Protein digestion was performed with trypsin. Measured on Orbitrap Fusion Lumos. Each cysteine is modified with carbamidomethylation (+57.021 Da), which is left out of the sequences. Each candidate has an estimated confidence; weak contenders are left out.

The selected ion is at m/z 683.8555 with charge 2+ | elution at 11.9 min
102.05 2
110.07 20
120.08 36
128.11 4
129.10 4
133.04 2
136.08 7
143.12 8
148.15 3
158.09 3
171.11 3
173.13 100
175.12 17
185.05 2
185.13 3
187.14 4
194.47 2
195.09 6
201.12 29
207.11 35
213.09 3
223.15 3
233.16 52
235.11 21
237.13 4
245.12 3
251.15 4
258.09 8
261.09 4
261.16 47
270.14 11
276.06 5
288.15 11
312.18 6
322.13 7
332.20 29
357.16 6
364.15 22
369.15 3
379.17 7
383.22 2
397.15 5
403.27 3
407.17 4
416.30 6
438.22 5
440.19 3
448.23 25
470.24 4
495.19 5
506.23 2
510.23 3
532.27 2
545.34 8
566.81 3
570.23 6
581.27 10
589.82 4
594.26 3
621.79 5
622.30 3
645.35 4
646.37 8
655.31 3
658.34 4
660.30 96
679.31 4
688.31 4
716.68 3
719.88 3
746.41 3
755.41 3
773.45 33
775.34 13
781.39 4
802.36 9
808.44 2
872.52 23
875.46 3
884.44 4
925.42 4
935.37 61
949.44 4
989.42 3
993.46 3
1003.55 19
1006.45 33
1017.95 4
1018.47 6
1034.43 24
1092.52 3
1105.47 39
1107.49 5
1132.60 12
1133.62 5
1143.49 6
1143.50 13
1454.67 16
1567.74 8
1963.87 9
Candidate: SFEMVLDEIRK
Assignment confidence: almost certain, 99%
Lower-ranked matches: none found
Theoretical neutral mass: 1365.6962 Da | Precursor error: +0.2 ppm | Bonds covered: 6 of 10 | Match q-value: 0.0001 | Stretches of unproven order: S1-F2, L6-D7, I9-K11
Matched peaks: 102.05 [E immonium], 120.08 [F immonium], 129.10 [y1-H2O], 207.11 [a2], 235.11 [b2], 364.15 [b3], 416.30 [y3], 495.19 [b4], 545.34 [y4], 566.81 [y9 2+], 594.26 [b5], 773.45 [y6], 872.52 [y7], 1003.55 [y8], 1132.60 [y9]